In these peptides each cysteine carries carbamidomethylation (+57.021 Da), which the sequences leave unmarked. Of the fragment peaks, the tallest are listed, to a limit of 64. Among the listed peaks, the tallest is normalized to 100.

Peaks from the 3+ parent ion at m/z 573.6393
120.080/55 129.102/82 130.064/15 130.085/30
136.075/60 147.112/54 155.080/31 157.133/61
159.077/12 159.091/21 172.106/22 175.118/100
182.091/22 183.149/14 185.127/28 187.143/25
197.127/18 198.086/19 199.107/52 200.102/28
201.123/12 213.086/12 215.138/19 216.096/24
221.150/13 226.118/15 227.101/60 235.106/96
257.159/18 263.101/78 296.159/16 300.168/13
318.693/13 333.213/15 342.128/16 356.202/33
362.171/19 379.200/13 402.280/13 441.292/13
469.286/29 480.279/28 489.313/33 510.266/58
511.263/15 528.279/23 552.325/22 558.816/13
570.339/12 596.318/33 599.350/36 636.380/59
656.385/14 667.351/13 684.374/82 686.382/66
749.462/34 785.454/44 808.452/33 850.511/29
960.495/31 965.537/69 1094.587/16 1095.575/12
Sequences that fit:
  QAITNPEN[Deamidated]TIFSVKR 99%
Mods: deamidation on N8 | Calculated mass: 1717.8999 Da | Precursor mass error: -2.2 ppm | Explained intensity: 31% | Backbone bonds with an ion: 10 of 14 | Observed mass: 1717.896 Da | Order not fixed by the main ion series: Q1-A2, I3-N5, V13-K14
Annotated peaks: 175.118: y1, 965.537: y8, 636.380: y5, 510.266: b5-H2O, 120.080: Imm-F, 749.462: y6, 489.313: y4, 596.318: y10^2+, 850.511: y7, 200.102: b2, 528.279: b5, 172.106: a2, 182.091: b2-H2O, 296.159: b3-NH3, 342.128: int PEN[Deamidated], 1094.587: y9, 402.280: y3, 318.693: y5^2+

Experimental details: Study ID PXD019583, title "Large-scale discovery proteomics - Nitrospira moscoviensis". Material from Nitrospira moscoviensis was analysed. Recorded for this sample: run type: fraction series; strain: M-1; genome: NZ_CP011801.1; material: cells; medium: NOB mineral salts medium with nitrite; setting: membrane bioreactor, steady state; extract: soluble protein fraction, high pH reversed-phase fractionated; fraction: high pH fraction 4. The sample was digested using trypsin. Acquired on Q Exactive.